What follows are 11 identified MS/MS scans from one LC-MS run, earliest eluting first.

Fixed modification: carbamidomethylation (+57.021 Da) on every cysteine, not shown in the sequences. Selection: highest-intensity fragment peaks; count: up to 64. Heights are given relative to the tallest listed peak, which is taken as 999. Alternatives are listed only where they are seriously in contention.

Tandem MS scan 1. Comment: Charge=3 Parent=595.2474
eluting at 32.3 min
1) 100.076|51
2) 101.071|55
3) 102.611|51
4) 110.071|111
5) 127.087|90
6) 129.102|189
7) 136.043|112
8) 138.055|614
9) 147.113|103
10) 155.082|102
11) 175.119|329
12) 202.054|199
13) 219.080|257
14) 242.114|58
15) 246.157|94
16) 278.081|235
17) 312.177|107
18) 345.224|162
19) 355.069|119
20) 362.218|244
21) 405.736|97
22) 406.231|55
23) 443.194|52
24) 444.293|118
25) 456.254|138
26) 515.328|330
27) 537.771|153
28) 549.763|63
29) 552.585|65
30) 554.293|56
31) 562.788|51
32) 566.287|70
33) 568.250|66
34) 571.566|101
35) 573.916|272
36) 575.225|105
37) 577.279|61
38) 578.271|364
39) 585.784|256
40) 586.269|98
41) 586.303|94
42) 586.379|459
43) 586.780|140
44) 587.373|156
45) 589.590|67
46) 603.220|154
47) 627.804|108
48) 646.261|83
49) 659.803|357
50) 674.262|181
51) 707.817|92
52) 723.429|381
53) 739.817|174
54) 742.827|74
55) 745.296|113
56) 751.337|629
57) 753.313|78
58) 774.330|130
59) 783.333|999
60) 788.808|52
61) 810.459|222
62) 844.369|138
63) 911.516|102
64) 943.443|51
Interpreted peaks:
  175.119 y1 +R
  312.177 y2 +H
  443.194 y7^2
  549.763 y9^2 +GR
  578.271 y10^2 +G
  659.803 y11^2 +Y
  739.817 y12^2 +C
  783.333 y13^2 +S
  571.566 y14^3 +M[+15.9949]
  219.080 b2 +AM[+15.9949]
  627.804 y11-64^2
  707.817 y12-64^2
  751.337 y13-64^2
  774.330 y13-18^2
  155.082 b2-64
  242.114 b3-64
  573.916 prec-64^3
  110.071 imm(H)
Candidate: AM[+15.9949]SCYGGRPAM[+15.9949]EEHR, 99%
Mass error: -1.8 ppm

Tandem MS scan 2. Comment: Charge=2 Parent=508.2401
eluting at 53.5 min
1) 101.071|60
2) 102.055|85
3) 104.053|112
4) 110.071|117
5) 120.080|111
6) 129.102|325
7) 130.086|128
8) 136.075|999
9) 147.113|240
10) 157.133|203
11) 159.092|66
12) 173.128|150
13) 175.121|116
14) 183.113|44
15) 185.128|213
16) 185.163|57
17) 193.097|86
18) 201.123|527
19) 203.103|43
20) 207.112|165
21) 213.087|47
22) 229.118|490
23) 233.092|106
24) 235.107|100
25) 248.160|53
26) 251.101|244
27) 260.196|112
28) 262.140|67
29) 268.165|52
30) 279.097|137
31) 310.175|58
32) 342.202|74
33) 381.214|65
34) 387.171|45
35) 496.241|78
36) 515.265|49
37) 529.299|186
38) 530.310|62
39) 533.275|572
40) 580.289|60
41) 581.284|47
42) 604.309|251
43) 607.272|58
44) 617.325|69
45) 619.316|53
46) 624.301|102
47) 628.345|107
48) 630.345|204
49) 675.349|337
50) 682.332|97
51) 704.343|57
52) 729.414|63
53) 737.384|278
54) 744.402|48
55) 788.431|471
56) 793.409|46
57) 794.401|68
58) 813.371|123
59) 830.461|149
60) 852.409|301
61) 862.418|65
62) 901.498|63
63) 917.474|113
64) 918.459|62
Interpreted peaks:
  147.113 y1 +K
  310.175 y2 +Y
  381.214 y3 +A
  496.241 y4 +D
  624.301 y5 +Q
  737.384 y6 +L
  852.409 y7 +D
  279.097 b2 +YD
  129.102 y1-18
  130.086 y1-17
  607.272 y5-17
  251.101 a2
  101.071 imm(Q)
  136.075 imm(Y)
Candidate: YDLQDAYK, 99%
Mass error: -0.2 ppm
Probable co-eluting peptide: VELAAPGMTK, charge 2, m/z 508.77; its peaks: b2 229.118, y2 248.160, b3 342.202, y5 533.275, y6 604.309, y7 675.349, y8 788.431, y9 917.474

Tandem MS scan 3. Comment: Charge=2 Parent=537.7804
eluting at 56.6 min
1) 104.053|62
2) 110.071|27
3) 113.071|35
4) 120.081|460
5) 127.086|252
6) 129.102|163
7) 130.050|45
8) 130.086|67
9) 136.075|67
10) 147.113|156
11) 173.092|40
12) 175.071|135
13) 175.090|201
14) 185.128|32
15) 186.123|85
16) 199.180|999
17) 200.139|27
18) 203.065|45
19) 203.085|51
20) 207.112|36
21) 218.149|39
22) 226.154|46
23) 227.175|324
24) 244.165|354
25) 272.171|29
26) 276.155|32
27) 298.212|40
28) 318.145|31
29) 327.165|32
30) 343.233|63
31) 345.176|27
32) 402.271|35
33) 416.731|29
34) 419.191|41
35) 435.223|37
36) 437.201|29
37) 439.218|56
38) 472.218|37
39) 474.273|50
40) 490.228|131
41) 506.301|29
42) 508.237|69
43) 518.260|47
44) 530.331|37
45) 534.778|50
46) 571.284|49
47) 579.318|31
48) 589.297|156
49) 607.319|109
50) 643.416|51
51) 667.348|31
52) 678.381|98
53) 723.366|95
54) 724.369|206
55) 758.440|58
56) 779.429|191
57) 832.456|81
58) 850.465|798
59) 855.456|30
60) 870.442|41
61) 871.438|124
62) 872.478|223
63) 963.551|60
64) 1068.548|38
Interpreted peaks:
  147.113 y1 +K
  218.149 y2 +A
  402.271 y4 +AL
  530.331 y5 +Q
  643.416 y6 +L
  758.440 y7 +D
  872.478 y8 +N
  203.085 b2 +AM
  129.102 y1-18
  130.086 y1-17
  200.139 y2-18
  855.456 y8-17
  175.090 a2
  104.053 imm(M)
Candidate: AMNDLQALAK, 90%
Mass error: -7.1 ppm

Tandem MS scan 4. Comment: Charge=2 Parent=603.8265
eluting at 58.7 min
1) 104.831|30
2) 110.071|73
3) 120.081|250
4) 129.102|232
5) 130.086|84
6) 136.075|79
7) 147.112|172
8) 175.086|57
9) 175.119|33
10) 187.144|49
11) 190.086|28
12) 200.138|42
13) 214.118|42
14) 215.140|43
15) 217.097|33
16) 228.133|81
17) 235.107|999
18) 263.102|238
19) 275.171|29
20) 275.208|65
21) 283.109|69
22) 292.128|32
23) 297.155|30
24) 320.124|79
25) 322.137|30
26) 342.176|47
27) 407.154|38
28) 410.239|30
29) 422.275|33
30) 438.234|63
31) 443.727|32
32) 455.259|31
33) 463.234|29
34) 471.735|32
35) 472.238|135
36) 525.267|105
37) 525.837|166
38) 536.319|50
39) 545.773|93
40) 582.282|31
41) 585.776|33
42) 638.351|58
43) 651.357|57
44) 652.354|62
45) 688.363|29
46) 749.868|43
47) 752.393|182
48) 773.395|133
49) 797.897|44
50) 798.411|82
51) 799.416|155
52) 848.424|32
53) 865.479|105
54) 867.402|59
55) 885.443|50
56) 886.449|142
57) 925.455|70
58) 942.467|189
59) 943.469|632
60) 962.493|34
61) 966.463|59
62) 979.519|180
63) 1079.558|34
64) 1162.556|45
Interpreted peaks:
  147.112 y1 +K
  275.171 y2 +Q
  438.234 y3 +Y
  525.267 y4 +S
  638.351 y5 +L
  752.393 y6 +N
  865.479 y7 +L
  979.519 y8 +N
  228.133 b3 +AGV
  342.176 b4 +N
  455.259 b5 +L
  129.102 y1-18
  130.086 y1-17
  962.493 y8-17
  200.138 a3
  136.075 imm(Y)
Candidate: AGVNLNLSYQK, 99%
Mass error: -1.6 ppm
Probable co-eluting peptide: DFGSFDNFKK, charge 2, m/z 602.78; its peaks: b2 263.102, y2 275.208, b3 320.124, b4 407.154, y3 422.275, y4 536.319, y6 798.411, y7 885.443, y8 942.467

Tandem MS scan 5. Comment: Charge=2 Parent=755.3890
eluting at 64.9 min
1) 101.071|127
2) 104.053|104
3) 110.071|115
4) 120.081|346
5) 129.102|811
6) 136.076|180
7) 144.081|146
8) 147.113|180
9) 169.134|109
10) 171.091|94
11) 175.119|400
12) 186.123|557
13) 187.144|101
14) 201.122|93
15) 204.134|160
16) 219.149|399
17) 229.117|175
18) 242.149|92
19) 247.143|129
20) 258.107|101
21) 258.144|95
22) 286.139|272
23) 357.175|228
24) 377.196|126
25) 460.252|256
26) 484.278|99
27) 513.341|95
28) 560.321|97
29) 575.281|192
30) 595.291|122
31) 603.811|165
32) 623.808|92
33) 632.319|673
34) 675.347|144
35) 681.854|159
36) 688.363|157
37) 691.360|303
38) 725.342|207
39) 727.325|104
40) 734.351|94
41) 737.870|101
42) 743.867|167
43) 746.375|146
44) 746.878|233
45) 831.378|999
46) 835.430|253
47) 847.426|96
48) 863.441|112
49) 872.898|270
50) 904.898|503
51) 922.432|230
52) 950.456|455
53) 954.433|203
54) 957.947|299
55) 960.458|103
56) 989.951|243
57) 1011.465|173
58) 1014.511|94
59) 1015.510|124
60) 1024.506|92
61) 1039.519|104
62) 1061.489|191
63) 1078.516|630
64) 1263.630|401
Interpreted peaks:
  175.119 y1 +R
  460.252 y4 +AVD
  575.281 y5 +D
  688.363 y6 +L
  835.430 y7 +F
  950.456 y8 +D
  1078.516 y9 +Q
  603.811 y10^2 +K
  1263.630 y11 +G
  632.319 y11^2
  681.854 y12^2 +V
  247.143 b2 +FV
  560.321 b5 +GKQ
  675.347 b6 +D
  1061.489 y9-17
  595.291 y10-17^2
  623.808 y11-17^2
  219.149 a2
  746.375 prec-18^2
  746.878 prec-17^2
  286.139 internal DAV
  101.071 imm(Q)
  120.081 imm(F)
Candidate: FVGKQDFLDAVDR, 99%
Mass error: +0.7 ppm

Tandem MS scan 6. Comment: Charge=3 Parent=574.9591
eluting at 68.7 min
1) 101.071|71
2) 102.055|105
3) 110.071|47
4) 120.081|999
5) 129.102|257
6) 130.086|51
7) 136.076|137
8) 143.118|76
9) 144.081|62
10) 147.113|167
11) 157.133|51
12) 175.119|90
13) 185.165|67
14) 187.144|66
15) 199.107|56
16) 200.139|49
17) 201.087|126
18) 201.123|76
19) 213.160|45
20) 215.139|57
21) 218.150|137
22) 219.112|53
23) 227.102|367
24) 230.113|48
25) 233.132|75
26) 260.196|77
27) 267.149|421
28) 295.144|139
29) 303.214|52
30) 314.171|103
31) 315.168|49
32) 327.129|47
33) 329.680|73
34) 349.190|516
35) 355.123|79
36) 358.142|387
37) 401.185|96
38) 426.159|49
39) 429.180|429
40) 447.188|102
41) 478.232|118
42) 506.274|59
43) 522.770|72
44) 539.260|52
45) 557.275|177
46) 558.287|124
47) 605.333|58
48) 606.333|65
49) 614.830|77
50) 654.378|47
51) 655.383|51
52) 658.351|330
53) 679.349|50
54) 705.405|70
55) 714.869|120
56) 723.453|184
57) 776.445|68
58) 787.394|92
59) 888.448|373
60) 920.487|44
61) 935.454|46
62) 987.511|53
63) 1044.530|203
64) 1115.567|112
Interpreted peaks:
  175.119 y1 +R
  303.214 y2 +K
  658.351 y5 +PEE
  329.680 y5^2
  787.394 y6 +E
  888.448 y7 +T
  987.511 y8 +V
  1044.530 y9 +G
  522.770 y9^2
  1115.567 y10 +A
  558.287 y10^2
  614.830 y11^2 +L
  714.869 y13^2 +AE
  295.144 b2 +FF
  679.349 b6
  267.149 a2
  314.171 internal AEL
  102.055 imm(E)
  120.081 imm(F)
Candidate: FFAELAGVTEPEEKR, 99%
Mass error: -4.0 ppm

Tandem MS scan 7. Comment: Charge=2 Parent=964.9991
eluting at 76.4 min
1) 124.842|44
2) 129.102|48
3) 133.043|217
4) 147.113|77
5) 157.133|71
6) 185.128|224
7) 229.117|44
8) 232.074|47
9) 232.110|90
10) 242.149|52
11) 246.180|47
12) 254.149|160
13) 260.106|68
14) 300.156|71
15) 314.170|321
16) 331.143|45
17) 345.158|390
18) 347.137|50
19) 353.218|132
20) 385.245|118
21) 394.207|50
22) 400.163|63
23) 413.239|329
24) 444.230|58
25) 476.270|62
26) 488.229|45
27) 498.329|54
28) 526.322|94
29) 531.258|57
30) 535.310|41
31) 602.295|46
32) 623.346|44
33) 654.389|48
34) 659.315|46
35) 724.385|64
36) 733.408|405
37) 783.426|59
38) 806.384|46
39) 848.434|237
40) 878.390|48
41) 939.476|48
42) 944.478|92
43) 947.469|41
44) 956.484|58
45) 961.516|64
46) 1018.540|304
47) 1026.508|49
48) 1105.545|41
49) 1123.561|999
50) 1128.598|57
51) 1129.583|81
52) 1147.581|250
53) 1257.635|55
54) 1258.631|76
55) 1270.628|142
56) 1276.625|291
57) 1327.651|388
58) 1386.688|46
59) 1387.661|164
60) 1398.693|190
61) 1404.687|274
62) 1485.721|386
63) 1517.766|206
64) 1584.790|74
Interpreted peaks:
  147.113 y1 +K
  944.478 y9
  1128.598 y11 +AL
  1257.635 y12 +E
  488.229 b5
  848.434 b17^2
  129.102 y1-18
  956.484 prec-17^2
  1258.631 y12 13C
Candidate: LTSGEIAEALGLTHSNTSK, 85%; alternatively anything else, 15%
Mass error: -0.7 ppm
Probable co-eluting peptide: IACVSAGFPSSQTFTEVK, charge 2, m/z 964.97; its peaks: b2 185.128, y2 246.180, b3 345.158, b4 444.230, y4 476.270, b5 531.258, b6 602.295, b7 659.315, y6 724.385, b8 806.384, y8 939.476, y9 1026.508, y10 1123.561, y11 1270.628, y12 1327.651, y13 1398.693, y14 1485.721, y15 1584.790

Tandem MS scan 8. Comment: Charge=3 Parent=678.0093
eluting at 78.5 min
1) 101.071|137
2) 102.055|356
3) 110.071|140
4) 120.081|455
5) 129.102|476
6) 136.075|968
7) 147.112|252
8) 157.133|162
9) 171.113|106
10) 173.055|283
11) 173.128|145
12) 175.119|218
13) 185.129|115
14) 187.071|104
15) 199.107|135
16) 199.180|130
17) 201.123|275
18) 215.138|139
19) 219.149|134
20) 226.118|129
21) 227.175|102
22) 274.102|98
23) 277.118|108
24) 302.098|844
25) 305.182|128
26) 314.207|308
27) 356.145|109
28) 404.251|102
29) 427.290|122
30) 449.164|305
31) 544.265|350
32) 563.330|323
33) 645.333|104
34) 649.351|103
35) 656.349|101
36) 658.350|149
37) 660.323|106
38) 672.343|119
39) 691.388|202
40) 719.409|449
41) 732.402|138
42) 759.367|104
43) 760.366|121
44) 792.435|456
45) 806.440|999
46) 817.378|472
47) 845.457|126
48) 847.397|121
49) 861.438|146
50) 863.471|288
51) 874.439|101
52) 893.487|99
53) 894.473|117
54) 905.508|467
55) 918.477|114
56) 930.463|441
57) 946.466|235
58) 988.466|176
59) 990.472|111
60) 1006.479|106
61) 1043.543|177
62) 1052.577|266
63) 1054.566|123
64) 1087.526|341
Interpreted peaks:
  175.119 y1 +R
  563.330 y5
  691.388 y6 +Q
  792.435 y7 +T
  863.471 y8 +A
  199.107 b2 +TP
  1006.479 b10
  845.457 y8-18
  988.466 b10-18
  171.113 a2
  101.071 imm(Q)
  120.081 imm(F)
  136.075 imm(Y)
Candidate: TPAVYSATTNYATQGFLAR, 90%
Mass error: -0.0 ppm
Probable co-eluting peptide: DGEFVSPAFVASK, charge 2, m/z 677.34; its peaks: y1 147.112, b2 173.055, b3 302.098, y3 305.182, y4 404.251, b4 449.164, y7 719.409, y8 806.440, y9 905.508, y10 1052.577

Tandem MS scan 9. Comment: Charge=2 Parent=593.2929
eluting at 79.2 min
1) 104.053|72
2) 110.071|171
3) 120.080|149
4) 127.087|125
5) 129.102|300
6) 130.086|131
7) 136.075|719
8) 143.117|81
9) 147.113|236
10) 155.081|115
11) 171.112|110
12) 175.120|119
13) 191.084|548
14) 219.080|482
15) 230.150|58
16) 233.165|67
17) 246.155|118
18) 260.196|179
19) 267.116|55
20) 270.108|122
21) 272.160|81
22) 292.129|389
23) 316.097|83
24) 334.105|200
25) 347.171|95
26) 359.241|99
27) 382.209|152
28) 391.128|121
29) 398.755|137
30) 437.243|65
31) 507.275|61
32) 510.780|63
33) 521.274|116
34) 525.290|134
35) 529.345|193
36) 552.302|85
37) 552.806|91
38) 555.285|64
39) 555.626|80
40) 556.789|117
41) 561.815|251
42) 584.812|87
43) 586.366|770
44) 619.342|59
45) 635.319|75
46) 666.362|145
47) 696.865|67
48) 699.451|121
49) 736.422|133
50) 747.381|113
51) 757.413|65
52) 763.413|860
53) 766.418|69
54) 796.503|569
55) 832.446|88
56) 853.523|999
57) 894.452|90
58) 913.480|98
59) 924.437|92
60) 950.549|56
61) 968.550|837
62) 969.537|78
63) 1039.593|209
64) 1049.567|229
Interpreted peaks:
  147.113 y1 +K
  666.362 y5
  763.413 y6 +P
  382.209 y6^2
  894.452 y7 +M
  292.129 b3 +AGY
  129.102 y1-18
  130.086 y1-17
  104.053 imm(M)
  120.080 imm(F)
  136.075 imm(Y)
Candidate: AGYMPPFFQK, 90%
Mass error: +2.0 ppm
Probable co-eluting peptide: M[+15.9949]ADGPLGGLLAR, charge 2, m/z 593.82; its peaks: y1 175.120, b2 219.080, y2 246.155, b3 334.105, y3 359.241, b4 391.128, y5 529.345, y6 586.366, y7 699.451, y8 796.503, y9 853.523, y10 968.550, y11 1039.593

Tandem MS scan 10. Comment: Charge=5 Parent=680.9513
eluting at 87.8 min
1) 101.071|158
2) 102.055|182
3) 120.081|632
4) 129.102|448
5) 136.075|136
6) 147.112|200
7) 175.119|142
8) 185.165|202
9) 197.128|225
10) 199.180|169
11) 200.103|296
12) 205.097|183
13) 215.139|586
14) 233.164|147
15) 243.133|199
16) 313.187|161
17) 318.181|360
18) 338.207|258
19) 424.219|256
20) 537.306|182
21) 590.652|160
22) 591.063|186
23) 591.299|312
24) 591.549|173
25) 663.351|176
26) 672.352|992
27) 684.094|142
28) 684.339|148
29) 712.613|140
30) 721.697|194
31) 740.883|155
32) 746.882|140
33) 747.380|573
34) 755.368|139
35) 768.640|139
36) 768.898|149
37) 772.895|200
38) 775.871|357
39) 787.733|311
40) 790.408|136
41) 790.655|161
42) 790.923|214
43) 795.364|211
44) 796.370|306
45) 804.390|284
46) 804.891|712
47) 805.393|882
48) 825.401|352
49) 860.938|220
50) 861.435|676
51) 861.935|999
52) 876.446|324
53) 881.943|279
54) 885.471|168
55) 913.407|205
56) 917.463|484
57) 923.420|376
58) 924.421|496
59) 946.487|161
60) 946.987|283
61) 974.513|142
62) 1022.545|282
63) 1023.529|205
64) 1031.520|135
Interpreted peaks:
  147.112 y1 +K
  913.407 y8
  775.871 y14^2
  825.401 y15^2 +V
  881.943 y16^2 +I
  917.463 y17^2 +A
  1031.520 y19^2 +DI
  721.697 y20^3 +T
  755.368 y21^3 +T
  787.733 y22^3 +P
  243.133 b2 +EL
  129.102 y1-18
  424.219 b4-18
  537.306 b5-18
  1022.545 b9-18
  1023.529 b9-17
  102.055 a1
  215.139 a2
  313.187 internal LAQ
  101.071 imm(Q)
  136.075 imm(Y)
Candidate: ELAQILKEDPTTDIAIVGHTDKVGTYEANMK, 90%
Mass error: -0.9 ppm

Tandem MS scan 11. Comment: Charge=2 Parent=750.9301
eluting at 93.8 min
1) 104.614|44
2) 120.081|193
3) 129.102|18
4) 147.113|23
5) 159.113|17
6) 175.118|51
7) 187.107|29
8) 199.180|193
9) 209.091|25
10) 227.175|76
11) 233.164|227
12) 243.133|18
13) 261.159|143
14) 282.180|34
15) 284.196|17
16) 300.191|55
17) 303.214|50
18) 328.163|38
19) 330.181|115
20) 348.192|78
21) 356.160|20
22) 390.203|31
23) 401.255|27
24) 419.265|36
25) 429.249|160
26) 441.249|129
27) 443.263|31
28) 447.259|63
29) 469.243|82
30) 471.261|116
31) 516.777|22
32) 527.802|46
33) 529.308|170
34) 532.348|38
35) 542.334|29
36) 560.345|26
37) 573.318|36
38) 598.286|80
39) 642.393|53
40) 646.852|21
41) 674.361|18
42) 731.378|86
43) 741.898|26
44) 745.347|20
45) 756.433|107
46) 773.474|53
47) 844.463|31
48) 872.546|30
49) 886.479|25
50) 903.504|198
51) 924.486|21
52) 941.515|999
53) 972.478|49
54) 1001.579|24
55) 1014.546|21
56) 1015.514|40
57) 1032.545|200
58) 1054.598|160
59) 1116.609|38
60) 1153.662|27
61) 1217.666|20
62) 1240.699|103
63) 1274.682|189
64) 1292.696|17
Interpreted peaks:
  147.113 y1 +K
  773.474 y7
  872.546 y8 +V
  1001.579 y9 +E
  1116.609 y10 +D
  1217.666 y11 +T
  1274.682 y12 +G
  227.175 b2 +II
  284.196 b3 +G
  129.102 y1-18
  199.180 a2
Candidate: IIGTDEVTDLALIK, 90%
Mass error: +0.6 ppm
Probable co-eluting peptide: FLSVLPLGGNNITR, charge 2, m/z 750.93; its peaks: y1 175.118, b2 261.159, b3 348.192, b4 447.259, b5 560.345, y7 731.378, y8 844.463, y9 941.515, y10 1054.598, y11 1153.662, y12 1240.699

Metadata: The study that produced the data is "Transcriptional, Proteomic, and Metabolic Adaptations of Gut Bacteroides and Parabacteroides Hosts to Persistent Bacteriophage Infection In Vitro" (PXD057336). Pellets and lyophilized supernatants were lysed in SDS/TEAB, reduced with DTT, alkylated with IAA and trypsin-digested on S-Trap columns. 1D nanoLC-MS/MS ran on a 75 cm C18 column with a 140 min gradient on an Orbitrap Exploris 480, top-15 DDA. Protease for the digest: trypsin. Acquisition details: instrument Orbitrap Exploris 480, fragmentation HCD.